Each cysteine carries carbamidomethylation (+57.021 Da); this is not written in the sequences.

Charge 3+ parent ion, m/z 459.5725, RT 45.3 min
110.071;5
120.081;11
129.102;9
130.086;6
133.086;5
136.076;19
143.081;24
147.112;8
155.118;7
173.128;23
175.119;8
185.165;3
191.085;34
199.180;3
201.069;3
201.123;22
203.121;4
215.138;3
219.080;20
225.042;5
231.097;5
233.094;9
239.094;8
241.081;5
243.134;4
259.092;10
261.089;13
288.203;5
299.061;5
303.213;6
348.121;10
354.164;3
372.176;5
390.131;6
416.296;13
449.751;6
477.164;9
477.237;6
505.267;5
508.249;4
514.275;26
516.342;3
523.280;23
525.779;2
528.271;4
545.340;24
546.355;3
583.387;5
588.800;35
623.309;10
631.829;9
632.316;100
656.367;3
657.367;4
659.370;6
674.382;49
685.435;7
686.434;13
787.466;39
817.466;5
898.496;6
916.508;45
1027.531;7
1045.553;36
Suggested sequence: ISMQ[Deamidated]ELEELRK [firm]
PTMs: deamidation on Q4 | Explained intensity: 77% | Bond coverage: 10 of 10 | Protein: Gamma-tubulin complex component 2 (TUBGCP2, Q9BSJ2) | Residues whose order the peaks leave open: none
Annotation: {"y1-18": 129.102, "y1-17": 130.086, "y1": 147.112, "a2": 173.128, "int SM-28": 191.085, "int SM-18": 201.069, "b2": 201.123, "int EL-28": 215.138, "int SM": 219.080, "int Q[Deamidated]E-28": 231.097, "int MQ[Deamidated]-28": 233.094, "int Q[Deamidated]E-18": 241.081, "int EL": 243.134, "int Q[Deamidated]E": 259.092, "int MQ[Deamidated]": 261.089, "y2": 303.213, "int SMQ[Deamidated]": 348.121, "int Q[Deamidated]EL-18": 354.164, "int Q[Deamidated]EL": 372.176, "int MQ[Deamidated]E": 390.131, "y3": 416.296, "y7-18(2+)": 449.751, "int SMQ[Deamidated]E": 477.164, "y8-18(2+)": 514.275, "y8(2+)": 523.280, "y4": 545.340, "y9(2+)": 588.800, "y10-18(2+)": 623.309, "y10(2+)": 632.316, "y5-18": 656.367, "y5": 674.382, "y6": 787.466, "y7-18": 898.496, "y7": 916.508, "y8-18": 1027.531, "y8": 1045.553}

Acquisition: Sample organism: Homo sapiens. The sample was digested using trypsin. Precursor fragmentation: HCD.